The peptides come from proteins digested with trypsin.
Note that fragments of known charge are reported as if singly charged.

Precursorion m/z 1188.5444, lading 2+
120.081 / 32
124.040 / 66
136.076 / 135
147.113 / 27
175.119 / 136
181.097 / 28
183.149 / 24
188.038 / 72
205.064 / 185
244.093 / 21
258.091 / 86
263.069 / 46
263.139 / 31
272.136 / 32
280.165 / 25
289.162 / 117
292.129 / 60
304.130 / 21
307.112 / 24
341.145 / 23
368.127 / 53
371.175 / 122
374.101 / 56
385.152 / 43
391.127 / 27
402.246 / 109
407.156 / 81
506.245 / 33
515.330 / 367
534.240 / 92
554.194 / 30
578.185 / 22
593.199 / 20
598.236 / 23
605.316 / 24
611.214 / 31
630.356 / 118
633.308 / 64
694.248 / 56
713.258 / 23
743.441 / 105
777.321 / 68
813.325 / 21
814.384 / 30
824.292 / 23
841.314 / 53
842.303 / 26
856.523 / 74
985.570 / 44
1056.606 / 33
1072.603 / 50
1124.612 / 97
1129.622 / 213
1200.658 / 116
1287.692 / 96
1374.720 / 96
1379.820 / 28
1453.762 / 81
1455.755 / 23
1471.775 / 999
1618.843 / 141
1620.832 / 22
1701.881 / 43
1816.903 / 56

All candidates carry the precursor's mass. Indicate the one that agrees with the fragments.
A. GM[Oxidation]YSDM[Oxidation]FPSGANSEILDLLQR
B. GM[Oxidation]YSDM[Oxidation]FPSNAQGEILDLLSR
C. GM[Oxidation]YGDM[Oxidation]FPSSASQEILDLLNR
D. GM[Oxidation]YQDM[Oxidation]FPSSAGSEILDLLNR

Candidate D: GM[Oxidation]YQDM[Oxidation]FPSSAGSEILDLLNR.

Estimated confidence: confident
Peak labels: y1 (175.119) | y2 (289.162) | y3 (402.246) | y4 (515.330) | y5 (630.356) | y6 (743.441) | y7 (856.523) | y8 (985.570) | y9 (1072.603) | y10 (1129.622) | y11 (1200.658) | y12 (1287.692) | y13 (1374.720) | y14 (1471.775) | y15 (1618.843) | b2 (205.064) | b3 (368.127) | b5 (611.214) | y2-NH3 (272.136) | y14-H2O (1453.762) | y16-CH4SO (1701.881) | y17-CH4SO (1816.903) | b3-CH4SO (304.130) | b5-H2O (593.199) | b6-CH4SO (694.248) | b7-CH4SO (841.314) | internal-QD (244.093) | internal-DM[Oxidation] (263.069) | internal-YQ (292.129) | internal-QDM[Oxidation] (391.127) | internal-YQD (407.156) | internal-M[Oxidation]YQD (554.194) | immonium F (120.081) | immonium Y (136.076)